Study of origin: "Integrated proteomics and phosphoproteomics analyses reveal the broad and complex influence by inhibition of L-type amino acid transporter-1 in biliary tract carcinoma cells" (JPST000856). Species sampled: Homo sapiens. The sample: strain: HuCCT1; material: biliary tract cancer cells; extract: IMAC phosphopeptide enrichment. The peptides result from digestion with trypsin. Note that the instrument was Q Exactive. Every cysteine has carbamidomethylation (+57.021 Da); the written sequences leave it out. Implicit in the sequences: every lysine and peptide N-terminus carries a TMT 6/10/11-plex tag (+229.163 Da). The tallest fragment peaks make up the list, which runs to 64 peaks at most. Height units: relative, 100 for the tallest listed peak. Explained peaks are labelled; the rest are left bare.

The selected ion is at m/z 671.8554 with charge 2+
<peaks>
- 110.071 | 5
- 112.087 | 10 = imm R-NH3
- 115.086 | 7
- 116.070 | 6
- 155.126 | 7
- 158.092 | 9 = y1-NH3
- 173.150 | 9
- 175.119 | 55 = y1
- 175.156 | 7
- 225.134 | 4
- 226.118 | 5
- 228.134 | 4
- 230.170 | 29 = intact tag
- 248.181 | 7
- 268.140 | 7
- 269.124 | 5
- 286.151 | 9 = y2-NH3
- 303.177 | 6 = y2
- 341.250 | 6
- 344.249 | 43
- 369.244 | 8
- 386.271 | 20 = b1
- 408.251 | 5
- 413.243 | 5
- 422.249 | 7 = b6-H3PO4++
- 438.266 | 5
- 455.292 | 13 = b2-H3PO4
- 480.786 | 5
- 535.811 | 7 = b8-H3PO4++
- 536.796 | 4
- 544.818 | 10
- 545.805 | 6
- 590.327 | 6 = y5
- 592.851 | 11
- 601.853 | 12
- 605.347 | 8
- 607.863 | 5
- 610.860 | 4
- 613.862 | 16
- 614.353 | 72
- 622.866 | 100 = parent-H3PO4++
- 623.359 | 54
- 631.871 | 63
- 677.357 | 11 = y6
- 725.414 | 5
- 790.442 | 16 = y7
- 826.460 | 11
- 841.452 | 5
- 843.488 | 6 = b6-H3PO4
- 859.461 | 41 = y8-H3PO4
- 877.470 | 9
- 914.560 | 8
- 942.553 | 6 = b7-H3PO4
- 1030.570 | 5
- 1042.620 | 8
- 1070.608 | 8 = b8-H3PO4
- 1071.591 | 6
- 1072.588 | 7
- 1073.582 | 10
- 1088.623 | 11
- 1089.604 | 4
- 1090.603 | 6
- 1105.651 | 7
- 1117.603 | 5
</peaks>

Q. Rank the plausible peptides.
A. RS[Phospho]ISSTVQR
Confidence: near certain, 99%
Also possible: none found

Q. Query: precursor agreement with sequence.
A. The error is -0.5 ppm relative to the theoretical m/z of 671.8557.

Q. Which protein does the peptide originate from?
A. Inactive rhomboid protein 2 (RHBDF2, Q6PJF5), residues 384 to 392.

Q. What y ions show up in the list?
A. y1, y2, y5, y6 and y7.

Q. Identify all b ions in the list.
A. b1.